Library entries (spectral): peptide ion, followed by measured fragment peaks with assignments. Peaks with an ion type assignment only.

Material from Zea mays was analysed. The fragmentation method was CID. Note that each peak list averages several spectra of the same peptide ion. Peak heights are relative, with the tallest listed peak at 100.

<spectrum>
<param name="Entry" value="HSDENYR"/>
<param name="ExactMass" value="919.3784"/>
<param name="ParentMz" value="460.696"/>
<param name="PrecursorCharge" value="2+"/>
<m_z>340.121 469.177 581.267 696.289 765.315 766.303 783.313</m_z>
<abundance>6 10 45 24 6 6 100</abundance>
<ann>"b3+" "b4+" "y4+" "y5+" "y6-H2O+" "y6-NH3+" "y6+"</ann>
</spectrum>
Match confidence: high

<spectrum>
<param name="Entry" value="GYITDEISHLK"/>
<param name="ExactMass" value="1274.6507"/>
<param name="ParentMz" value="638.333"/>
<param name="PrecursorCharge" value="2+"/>
<m_z>215.134 221.087 334.175 397.250 417.208 435.213 471.746 484.281 485.277 528.286 597.363 629.314 726.401 841.435 924.466 942.479 1055.562 1056.568</m_z>
<abundance>5 4 8 11 4 5 6 24 5 8 10 6 15 54 12 100 17 18</abundance>
<ann>"internal IT" "b2+" "b3+" "y3+" "b4-H2O+" "b4+" "y8++" "y4+" "y4+ isotope" "y9++" "y5+" "parent-H2O++" "y6+" "y7+" "y8-H2O+" "y8+" "y9+" "y9+ isotope"</ann>
</spectrum>
Match confidence: high

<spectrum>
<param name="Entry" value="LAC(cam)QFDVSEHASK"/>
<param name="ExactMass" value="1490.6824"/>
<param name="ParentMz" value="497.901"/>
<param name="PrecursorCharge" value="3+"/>
<m_z>289.091 305.177 345.154 354.135 391.157 442.233 510.237 551.183 565.257 565.751 571.274 640.291 645.767 654.277 658.305 689.797 735.304 757.373 854.386 872.399 1019.462 1130.500 1147.522</m_z>
<abundance>23 13 14 12 8 27 13 23 18 33 29 17 19 39 100 22 18 52 10 71 60 14 14</abundance>
<ann>"internal C(cam)Q" "y3+" "b3+" "internal SEH" "internal QFD" "y4+" "y9++" "internal C(cam)QFD" "y10-H2O++" "y10-NH3++" "y5+" "y6-H2O+" "y11-NH3++" "y11++" "y6+" "y12++" "b6+" "y7+" "y8-H2O+" "y8+" "y9+" "y10-NH3+" "y10+"</ann>
</spectrum>
Match confidence: high